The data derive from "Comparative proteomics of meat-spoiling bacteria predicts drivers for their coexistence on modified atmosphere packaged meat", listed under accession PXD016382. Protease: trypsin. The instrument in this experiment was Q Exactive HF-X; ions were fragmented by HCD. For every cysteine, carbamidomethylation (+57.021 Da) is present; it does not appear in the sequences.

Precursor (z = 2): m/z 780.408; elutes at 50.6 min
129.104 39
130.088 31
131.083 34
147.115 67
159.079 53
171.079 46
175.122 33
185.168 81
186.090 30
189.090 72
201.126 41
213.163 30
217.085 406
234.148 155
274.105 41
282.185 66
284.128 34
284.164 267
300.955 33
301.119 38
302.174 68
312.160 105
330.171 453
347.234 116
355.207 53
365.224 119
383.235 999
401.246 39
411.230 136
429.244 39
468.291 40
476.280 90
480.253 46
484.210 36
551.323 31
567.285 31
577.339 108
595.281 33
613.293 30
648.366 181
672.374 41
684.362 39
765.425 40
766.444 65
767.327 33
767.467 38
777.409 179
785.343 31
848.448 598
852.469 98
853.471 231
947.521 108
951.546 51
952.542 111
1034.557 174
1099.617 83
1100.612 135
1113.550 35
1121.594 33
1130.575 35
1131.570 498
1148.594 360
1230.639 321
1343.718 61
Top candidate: TDLVN(-17.03)SVAEATELSK, 0.75
Peak labels:
  129.104 y1-H2O
  130.088 y1-NH3
  147.115 y1
  185.168 internal LV-CO
  189.090 a2
  201.126 internal LS
  213.163 internal LV
  217.085 b2
  234.148 y2
  284.128 internal VN(-17.03)S
  302.174 a3
  312.160 b3-H2O
  330.171 b3
  347.234 y3
  401.246 a4
  411.230 b4-H2O
  429.244 b4
  476.280 y4
  595.281 b6-H2O
  613.293 b6
  648.366 y6
  777.409 y7
  848.448 y8
  947.521 y9
  1034.557 y10
  1113.550 y11-H2O
  1131.570 y11
  1230.639 y12
  1343.718 y13